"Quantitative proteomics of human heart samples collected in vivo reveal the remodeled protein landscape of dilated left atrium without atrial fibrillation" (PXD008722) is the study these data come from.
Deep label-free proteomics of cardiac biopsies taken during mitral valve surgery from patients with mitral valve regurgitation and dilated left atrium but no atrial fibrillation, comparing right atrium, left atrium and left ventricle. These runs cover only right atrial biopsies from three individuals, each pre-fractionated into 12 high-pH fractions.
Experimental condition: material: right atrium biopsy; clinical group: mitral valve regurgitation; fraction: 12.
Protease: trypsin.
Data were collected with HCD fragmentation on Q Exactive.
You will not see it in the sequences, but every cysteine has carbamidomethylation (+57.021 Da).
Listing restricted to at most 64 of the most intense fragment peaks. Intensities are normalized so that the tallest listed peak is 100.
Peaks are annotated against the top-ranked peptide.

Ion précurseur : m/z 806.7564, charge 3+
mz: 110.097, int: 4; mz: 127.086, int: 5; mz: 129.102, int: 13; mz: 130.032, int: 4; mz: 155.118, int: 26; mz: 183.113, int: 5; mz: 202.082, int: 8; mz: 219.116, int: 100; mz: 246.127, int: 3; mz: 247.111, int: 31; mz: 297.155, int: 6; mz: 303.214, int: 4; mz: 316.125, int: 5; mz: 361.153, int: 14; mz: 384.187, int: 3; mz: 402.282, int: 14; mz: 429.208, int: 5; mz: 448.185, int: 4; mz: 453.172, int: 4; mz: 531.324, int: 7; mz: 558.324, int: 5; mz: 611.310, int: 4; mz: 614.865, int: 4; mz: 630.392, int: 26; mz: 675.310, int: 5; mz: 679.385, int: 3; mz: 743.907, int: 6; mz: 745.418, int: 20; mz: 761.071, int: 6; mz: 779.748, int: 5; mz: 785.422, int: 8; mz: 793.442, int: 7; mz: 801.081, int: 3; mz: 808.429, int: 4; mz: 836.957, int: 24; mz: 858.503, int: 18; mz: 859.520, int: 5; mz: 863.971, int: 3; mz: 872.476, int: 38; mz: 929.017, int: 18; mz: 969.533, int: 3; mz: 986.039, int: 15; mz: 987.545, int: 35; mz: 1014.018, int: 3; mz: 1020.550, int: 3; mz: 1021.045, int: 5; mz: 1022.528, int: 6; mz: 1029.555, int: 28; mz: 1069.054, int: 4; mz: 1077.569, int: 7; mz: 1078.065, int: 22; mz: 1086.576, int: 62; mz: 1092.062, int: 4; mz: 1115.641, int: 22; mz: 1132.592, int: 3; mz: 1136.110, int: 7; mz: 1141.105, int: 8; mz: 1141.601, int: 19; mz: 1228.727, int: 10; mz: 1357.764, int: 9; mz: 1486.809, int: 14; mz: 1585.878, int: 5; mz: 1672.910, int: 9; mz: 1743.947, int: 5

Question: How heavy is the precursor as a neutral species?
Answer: By the relation M = (m/z − 1.00728) × 3, M is 2417.247 Da.

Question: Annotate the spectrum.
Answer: y2 +RK 303.214 | y3 +V 402.282 | y4 +E 531.324 | y5 +V 630.392 | y6 +D 745.418 | y7 +I 858.503 | y8 +E 987.545 | y9 +K 1115.641 | y9^2+ 558.324 | y10 +L 1228.727 | y10^2+ 614.865 | y11 +E 1357.764 | y11^2+ 679.385 | y12 +E 1486.809 | y12^2+ 743.907 | y13 +V 1585.878 | y13^2+ 793.442 | y14 +S 1672.910 | y14^2+ 836.957 | y15 +A 1743.947 | y15^2+ 872.476 | y16^2+ +L 929.017 | y17^2+ +N 986.039 | y18^2+ +S 1029.555 | y19^2+ +N 1086.576 | y20^2+ +V 1136.110 | b2 +M[Oxidation]V 247.111 | b3 +N 361.153 | b4 +S 448.185 | b6 +NL 675.310 | y1-H2O 129.102 | y8-H2O 969.533 | y15-NH3^2+ 863.971 | y18-H2O^2+ 1020.550 | y18-NH3^2+ 1021.045 | y19-H2O^2+ 1077.569 | y19-NH3^2+ 1078.065 | b2-CH4SO 183.113 | b3-CH4SO 297.155 | b4-CH4SO 384.187 | b6-CH4SO 611.310 | a2 219.116 | precursor-CH4SO^3+ 785.422 | precursor-NH3^3+ 801.081 | internal NS 202.082 | internal NSN 316.125 | internal NSNL 429.208

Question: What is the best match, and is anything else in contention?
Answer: M[Oxidation]VNSNLASVEELKEIDVEVRK
ID confidence: confident